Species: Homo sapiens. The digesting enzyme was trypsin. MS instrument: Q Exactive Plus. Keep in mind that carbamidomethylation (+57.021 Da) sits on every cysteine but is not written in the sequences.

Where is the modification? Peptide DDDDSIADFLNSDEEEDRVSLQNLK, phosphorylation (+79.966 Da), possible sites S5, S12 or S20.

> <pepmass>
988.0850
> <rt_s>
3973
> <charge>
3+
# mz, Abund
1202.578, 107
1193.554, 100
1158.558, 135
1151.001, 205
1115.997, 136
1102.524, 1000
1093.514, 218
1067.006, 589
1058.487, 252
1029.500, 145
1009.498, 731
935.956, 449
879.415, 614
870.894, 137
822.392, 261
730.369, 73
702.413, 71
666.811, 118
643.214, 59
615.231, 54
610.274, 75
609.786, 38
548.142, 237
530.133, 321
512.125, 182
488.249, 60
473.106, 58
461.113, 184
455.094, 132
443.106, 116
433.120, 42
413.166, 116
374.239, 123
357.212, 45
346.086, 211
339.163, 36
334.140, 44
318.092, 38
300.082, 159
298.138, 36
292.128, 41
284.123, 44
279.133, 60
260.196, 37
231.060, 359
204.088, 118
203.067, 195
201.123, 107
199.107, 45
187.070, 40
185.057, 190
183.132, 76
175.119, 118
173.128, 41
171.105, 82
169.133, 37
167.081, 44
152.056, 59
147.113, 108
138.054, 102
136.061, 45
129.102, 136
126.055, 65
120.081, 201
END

The modification must be on S12, not on S5, to fit b5 at 548.142, y17^2+ at 1058.487 and y18^2+ at 1115.997. ion(s): y6 at 702.413 and y12^2+ at 730.369 | fits: S12 | does not fit: S20. Localized to S12: DDDDSIADFLNS[Phospho]DEEEDRVSLQNLK.

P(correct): 0.90
Alternatives: DDDDSIADFLNSDEEEDRVS[Phospho]LQNLK 0.05
Explained peaks, taking the likeliest candidate:
147.113 y1 +K
260.196 y2 +L
374.239 y3 +N
702.413 y6 +SLQ
730.369 y12^2+
1058.487 y17^2+
1115.997 y18^2+ +D
231.060 b2 +DD
346.086 b3 +D
461.113 b4 +D
548.142 b5 +S
129.102 y1-18
357.212 y3-17
822.392 y14-98^2+
879.415 y15-98^2+
935.956 y16-98^2+
1009.498 y17-98^2+
1067.006 y18-98^2+
1102.524 y19-98^2+
1202.578 y21-98^2+
443.106 b4-18
530.133 b5-18
643.214 b6-18
203.067 a2
318.092 a3
433.120 a4
173.128 internal SI-28
187.070 internal AD
201.123 internal SI
334.140 internal ADF
120.081 immonium F